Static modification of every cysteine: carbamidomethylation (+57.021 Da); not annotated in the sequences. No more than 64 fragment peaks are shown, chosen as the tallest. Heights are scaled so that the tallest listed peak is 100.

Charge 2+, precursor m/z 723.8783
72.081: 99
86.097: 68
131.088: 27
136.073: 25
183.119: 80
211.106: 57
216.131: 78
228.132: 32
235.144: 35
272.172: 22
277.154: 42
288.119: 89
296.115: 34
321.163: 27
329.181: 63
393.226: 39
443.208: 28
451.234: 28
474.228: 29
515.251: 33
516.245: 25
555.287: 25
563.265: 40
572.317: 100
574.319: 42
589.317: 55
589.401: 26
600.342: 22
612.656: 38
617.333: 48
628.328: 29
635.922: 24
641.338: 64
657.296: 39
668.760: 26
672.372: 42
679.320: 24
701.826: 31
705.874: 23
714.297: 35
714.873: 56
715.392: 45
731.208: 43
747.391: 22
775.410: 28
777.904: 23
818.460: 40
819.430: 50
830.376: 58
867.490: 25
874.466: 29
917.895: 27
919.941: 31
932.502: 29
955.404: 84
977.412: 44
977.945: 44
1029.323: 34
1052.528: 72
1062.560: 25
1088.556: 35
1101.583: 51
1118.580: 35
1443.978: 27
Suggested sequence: VGATGEIFVVN[Deamidated]SPR (confidence 0.80)
Observed mass: 1445.742 Da
Fragment assignments:
272.172  y(2)
474.228  y(4)
672.372  y(6)
819.430  y(7)
932.502  y(8)
1118.580  y(10)
228.132  b(3)
329.181  b(4)
515.251  b(6)
628.328  b(7)
775.410  b(8)
874.466  b(9)
1088.556  b(11)
555.287  y(5)-18
714.873  p-18^2
288.119  internal-TGE
72.081  imm. V
86.097  imm. L/I

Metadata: Enzymatic digestion was performed using trypsin. Peptides were fragmented with CID.